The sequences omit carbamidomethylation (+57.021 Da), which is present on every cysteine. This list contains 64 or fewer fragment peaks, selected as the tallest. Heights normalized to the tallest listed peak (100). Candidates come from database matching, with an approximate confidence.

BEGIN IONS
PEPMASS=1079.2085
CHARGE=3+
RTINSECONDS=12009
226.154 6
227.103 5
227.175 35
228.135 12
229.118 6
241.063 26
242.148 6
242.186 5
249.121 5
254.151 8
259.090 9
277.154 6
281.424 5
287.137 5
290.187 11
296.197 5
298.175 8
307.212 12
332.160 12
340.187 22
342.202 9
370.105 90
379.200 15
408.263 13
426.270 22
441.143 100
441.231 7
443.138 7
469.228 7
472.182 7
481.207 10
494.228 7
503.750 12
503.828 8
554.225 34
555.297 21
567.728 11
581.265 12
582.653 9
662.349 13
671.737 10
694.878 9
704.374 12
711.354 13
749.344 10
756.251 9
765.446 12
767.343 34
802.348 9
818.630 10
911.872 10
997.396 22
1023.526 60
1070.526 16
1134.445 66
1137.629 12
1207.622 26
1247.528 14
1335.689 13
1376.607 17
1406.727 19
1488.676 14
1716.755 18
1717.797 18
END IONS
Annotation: 379.20 -> y3 +TMK | 494.23 -> y4 +D | 581.27 -> y5 +S | 767.34 -> y6 +W | 997.40 -> y8 +DD | 1134.45 -> y9 +H | 567.73 -> y9 2+ | 1247.53 -> y10 +I | 1488.68 -> y12 +LQ | 802.35 -> y13 2+ +D | 226.15 -> b2 +KP | 426.27 -> b4 +VT | 765.45 -> b7 +PLE | 1023.53 -> b9 +EE | 1335.69 -> b12 +IAQ | 1406.73 -> b13 +A | 307.21 -> b3-H2O | 408.26 -> b4-H2O | 503.75 -> b9-NH3 2+ | 694.88 -> b13-H2O 2+ | 298.18 -> internal PVT | 340.19 -> internal PLE | 342.20 -> internal IID | 441.23 -> internal TPLE | 469.23 -> internal PLEE | 711.35 -> internal PLEEEI
Suggested sequence: KPVTPLEEEIAQAIIDLQIHDDWSDTMK (99%)
Formula: C143H227N35O48S; Precursor error: -2.5 ppm; Explained intensity: 42%; Bonds covered: 15 of 27; Measured neutral mass: 3234.604 Da; Residues the ladder does not order: K1-P2, V3-T4, P5-E7, I10-Q12, L17-Q18, T26-K28

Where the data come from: Sample from Schistosoma mansoni. The study maps the proteins of the esophagus and gut of adult Schistosoma mansoni to find vaccine candidates targeted by protective immunity. Dissected esophageal fragments and male heads were compared by shotgun proteomics with the posterior third of the male body, used as a reference proteome for relative quantification. Conditions of this sample: material: male head; time: adult, 45 days after mouse infection; sex: male. Proteolysis was carried out with trypsin.